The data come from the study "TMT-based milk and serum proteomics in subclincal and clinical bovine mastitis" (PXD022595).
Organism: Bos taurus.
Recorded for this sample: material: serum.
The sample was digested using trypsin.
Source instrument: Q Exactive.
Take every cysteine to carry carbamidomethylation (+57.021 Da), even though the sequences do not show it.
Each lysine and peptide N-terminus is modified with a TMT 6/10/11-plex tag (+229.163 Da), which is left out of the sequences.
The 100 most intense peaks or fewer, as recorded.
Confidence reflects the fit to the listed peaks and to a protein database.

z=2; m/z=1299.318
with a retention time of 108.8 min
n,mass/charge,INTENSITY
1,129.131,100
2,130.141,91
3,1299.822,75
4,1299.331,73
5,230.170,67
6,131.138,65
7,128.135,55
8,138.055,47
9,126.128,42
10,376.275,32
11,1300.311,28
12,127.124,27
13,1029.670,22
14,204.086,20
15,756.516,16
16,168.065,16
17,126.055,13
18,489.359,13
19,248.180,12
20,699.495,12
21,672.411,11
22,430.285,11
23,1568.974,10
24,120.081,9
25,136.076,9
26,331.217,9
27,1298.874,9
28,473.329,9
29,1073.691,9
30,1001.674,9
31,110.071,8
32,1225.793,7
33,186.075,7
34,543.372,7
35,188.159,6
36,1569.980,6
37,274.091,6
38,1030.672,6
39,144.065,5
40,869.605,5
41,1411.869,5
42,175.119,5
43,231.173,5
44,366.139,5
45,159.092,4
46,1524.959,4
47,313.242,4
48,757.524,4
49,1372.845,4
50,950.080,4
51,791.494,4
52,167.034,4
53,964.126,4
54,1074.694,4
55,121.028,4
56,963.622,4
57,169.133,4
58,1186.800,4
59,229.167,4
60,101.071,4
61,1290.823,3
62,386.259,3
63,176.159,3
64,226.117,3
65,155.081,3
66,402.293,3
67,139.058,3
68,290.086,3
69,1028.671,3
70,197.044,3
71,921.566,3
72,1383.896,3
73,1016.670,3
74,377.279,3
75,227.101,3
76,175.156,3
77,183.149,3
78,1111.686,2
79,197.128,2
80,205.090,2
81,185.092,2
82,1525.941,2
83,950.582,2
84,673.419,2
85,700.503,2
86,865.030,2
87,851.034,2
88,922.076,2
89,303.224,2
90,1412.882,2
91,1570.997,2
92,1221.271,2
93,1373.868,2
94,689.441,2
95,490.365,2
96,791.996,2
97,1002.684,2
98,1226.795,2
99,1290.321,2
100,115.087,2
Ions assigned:
376.275,y1 +K
489.359,y2 +I
699.495,y4 +PI
756.516,y5 +G
869.605,y6 +L
1016.670,y7 +F
1073.691,y8 +G
1372.845,y10 +WL
1568.974,y12 +PV
963.622,y13^2 +K
331.217,b1 +T
430.285,b2 +V
543.372,b3 +I
672.411,b4 +E
1029.670,b5 +K
1225.793,b7 +PV
1411.869,b8 +W
1524.959,b9 +L
791.494,b10^2 +G
865.030,b11^2 +F
921.566,b12^2 +L
950.080,b13^2 +G
1111.686,b16^2 +PII
303.224,a1
402.293,a2
1001.674,a5
1290.321,precursor-H2O^2
1299.331,precursor^2
155.081,internal GP
169.133,internal PV-CO
197.128,internal PV
120.081,F immonium
159.092,W immonium
230.170,cleaved tag
126.128,reporter ion
127.124,reporter ion
128.135,reporter ion
129.131,reporter ion
130.141,reporter ion
131.138,reporter ion
231.173,cleaved tag M+1
377.279,y1 M+1
490.365,y2 M+1
673.419,b4 M+1
700.503,y4 M+1
757.524,y5 M+1
791.996,b10^2 M+1
922.076,b12^2 M+1
950.582,b13^2 M+1
964.126,y13^2 M+1
1002.684,a5 M+1
1030.672,b5 M+1
1074.694,y8 M+1
1226.795,b7 M+1
1290.823,precursor-H2O^2 M+1
1299.822,precursor^2 M+1
1412.882,b8 M+1
1569.980,y12 M+1
1570.997,y12 M+2
Likeliest peptide: TVIEKPVWLGFLGPIIK
Certainty: almost certain
Formula: C119[13C]12H212N23[15N]3O27; Theoretical neutral mass: 2596.6329 Da; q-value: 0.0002; Taxon: Bos taurus; Observed mass: 2596.621 Da; Stretches of unproven order: P6-V7, P14-I15